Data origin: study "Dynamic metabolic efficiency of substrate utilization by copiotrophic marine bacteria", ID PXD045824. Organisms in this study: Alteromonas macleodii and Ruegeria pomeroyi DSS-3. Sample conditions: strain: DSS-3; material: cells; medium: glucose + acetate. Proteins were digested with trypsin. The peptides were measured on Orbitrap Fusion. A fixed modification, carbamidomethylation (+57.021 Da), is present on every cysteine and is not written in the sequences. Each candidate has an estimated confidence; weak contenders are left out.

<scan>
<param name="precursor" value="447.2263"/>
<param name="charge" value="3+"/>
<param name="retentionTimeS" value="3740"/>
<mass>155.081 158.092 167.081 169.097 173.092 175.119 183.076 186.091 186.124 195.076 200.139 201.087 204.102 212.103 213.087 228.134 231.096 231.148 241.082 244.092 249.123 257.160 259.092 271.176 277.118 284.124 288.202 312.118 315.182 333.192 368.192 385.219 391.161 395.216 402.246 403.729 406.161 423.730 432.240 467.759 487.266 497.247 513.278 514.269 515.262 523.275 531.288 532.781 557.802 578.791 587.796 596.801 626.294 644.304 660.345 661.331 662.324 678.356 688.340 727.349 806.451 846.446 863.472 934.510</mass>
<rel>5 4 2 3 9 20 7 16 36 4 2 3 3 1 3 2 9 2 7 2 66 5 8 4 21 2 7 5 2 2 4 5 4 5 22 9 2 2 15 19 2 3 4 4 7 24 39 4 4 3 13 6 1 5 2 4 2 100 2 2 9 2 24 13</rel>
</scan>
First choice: FEEAGKFENLR
How sure: high
Modified residues: none; Chemical formula: C60H90N16O19; Theoretical neutral mass: 1338.6568 Da; Error: +0.2 ppm; Explained intensity: 86%; Cleavages seen: 10 of 10; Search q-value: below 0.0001; Protein: TRAP transporter solute receptor, TAXI family (SPO2187, Q5LRE3); Location: 112-122; Observed mass: 1338.657 Da; Residues the ladder does not order: none
Peaks accounted for:
- 158.09: y1-NH3
- 173.09: int(EA-CO)
- 175.12: y1
- 183.08: int(EA-H2O)
- 186.12: int(GK)
- 200.14: int(NL-CO)
- 201.09: int(EA)
- 228.13: int(NL)
- 231.10: int(EE-CO)
- 241.08: int(EE-H2O)
- 244.09: int(EN)
- 249.12: a2
- 257.16: int(AGK)
- 259.09: int(EE)
- 271.18: y2-NH3
- 277.12: b2
- 288.20: y2
- 333.19: int(GKF)
- 385.22: y3-NH3
- 391.16: int(FEN)
- 395.22: y6-NH3²⁺
- 402.25: y3
- 403.73: y6²⁺
- 406.16: b3
- 423.73: y7-NH3²⁺
- 432.24: y7²⁺
- 467.76: y8²⁺
- 513.28: y4-H2O
- 523.28: y9-H2O²⁺
- 531.29: y4
- 587.80: y10-H2O²⁺
- 596.80: y10²⁺
- 644.30: b6-H2O
- 660.35: y5-H2O
- 661.33: y5-NH3
- 678.36: y5
- 806.45: y6
- 846.45: y7-NH3
- 863.47: y7
- 934.51: y8